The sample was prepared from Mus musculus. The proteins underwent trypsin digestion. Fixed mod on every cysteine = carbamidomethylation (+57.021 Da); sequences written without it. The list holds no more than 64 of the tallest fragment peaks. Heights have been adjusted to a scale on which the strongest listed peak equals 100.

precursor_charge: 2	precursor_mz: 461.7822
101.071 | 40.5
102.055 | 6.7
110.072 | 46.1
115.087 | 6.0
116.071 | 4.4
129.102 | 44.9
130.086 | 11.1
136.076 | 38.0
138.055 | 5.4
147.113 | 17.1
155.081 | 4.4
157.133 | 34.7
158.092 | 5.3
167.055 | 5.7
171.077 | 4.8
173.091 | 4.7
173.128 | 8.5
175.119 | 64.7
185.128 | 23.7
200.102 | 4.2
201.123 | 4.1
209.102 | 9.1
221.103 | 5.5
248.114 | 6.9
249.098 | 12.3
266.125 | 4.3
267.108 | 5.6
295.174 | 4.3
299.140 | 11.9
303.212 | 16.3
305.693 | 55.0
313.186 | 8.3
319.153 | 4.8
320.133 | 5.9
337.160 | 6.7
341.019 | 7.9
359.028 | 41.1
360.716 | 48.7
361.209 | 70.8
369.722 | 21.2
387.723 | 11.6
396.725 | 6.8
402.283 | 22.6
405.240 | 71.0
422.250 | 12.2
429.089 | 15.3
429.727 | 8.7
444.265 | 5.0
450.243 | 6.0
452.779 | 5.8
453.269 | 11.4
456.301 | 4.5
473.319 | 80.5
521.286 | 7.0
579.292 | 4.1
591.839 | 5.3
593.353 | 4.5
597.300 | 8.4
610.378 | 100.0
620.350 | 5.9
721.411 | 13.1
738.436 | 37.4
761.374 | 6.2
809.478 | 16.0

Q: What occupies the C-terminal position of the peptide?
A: Arginine (R).

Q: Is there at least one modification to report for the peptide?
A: Modifications to report: none.

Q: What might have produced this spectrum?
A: LAQHAVKR
Confidence in the match: 99%

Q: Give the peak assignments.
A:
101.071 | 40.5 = imm(Q)
102.055 | 6.7 = unknown
110.072 | 46.1 = imm(H)
115.087 | 6.0 = unknown
116.071 | 4.4 = unknown
129.102 | 44.9 = unknown
130.086 | 11.1 = unknown
136.076 | 38.0 = unknown
138.055 | 5.4 = unknown
147.113 | 17.1 = unknown
155.081 | 4.4 = unknown
157.133 | 34.7 = a2
158.092 | 5.3 = y1-NH3
167.055 | 5.7 = unknown
171.077 | 4.8 = unknown
173.091 | 4.7 = unknown
173.128 | 8.5 = unknown
175.119 | 64.7 = y1
185.128 | 23.7 = b2
200.102 | 4.2 = int AQ
201.123 | 4.1 = unknown
209.102 | 9.1 = int HA
221.103 | 5.5 = unknown
248.114 | 6.9 = unknown
249.098 | 12.3 = unknown
266.125 | 4.3 = int QH
267.108 | 5.6 = unknown
295.174 | 4.3 = b3-H2O
299.140 | 11.9 = unknown
303.212 | 16.3 = y2
305.693 | 55.0 = y5²⁺
313.186 | 8.3 = b3
319.153 | 4.8 = unknown
320.133 | 5.9 = unknown
337.160 | 6.7 = int AQH
341.019 | 7.9 = unknown
359.028 | 41.1 = unknown
360.716 | 48.7 = unknown
361.209 | 70.8 = y6-NH3²⁺
369.722 | 21.2 = y6²⁺
387.723 | 11.6 = unknown
396.725 | 6.8 = y7-NH3²⁺
402.283 | 22.6 = y3
405.240 | 71.0 = y7²⁺
422.250 | 12.2 = a4
429.089 | 15.3 = unknown
429.727 | 8.7 = unknown
444.265 | 5.0 = unknown
450.243 | 6.0 = b4
452.779 | 5.8 = parent-H2O²⁺
453.269 | 11.4 = parent-NH3²⁺
456.301 | 4.5 = unknown
473.319 | 80.5 = y4
521.286 | 7.0 = b5
579.292 | 4.1 = unknown
591.839 | 5.3 = unknown
593.353 | 4.5 = y5-NH3
597.300 | 8.4 = unknown
610.378 | 100.0 = y5
620.350 | 5.9 = b6
721.411 | 13.1 = y6-NH3
738.436 | 37.4 = y6
761.374 | 6.2 = unknown
809.478 | 16.0 = y7

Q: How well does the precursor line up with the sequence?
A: Since the calculated m/z is 461.7827, the error works out to -1.1 ppm.

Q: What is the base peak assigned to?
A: The peak at m/z 610.378 belongs to y5, i.e. the last 5 residues (HAVKR), charge 1+.

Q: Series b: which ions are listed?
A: b2, b3, b4, b5 and b6.